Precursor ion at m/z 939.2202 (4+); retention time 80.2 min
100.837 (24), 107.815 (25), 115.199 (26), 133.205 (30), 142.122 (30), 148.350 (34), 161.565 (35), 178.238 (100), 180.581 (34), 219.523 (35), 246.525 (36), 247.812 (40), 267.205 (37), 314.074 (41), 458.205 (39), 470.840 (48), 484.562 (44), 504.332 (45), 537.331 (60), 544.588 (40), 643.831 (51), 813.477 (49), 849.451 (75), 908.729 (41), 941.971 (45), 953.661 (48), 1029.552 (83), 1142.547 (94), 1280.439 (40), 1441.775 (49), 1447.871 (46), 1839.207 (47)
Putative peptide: [+229.1629]-HAVIYTDQEALGNETPDAHEATAQIDTEQK[+229.1629] [fairly confident, 90%]
Mods: a TMT 6/10/11-plex tag on the N-terminus and a TMT 6/10/11-plex tag on K30 | Formula: C155[13C]8H255N41[15N]2O58 | Monoisotopic mass: 3752.8535 Da | Mass error: -0.5 ppm | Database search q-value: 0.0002 | Protein: non-specific serine/threonine protein kinase (SLK, A0ABI7VZE5) | Residues: 659-688 | Neutral mass: 3752.852 Da
Interpreted peaks: 504.332 [y2], 537.331 [b3], 643.831 [b9^2], 813.477 [b5], 849.451 [y5], 941.971 [y15^2], 1029.552 [b7], 1142.547 [y19^2]

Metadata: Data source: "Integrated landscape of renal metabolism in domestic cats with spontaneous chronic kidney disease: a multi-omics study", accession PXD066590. The sample was prepared from Felis catus. Conditions of this sample: material: kidney cortex. Protease for the digest: trypsin. Spectrometer: Orbitrap Fusion Lumos.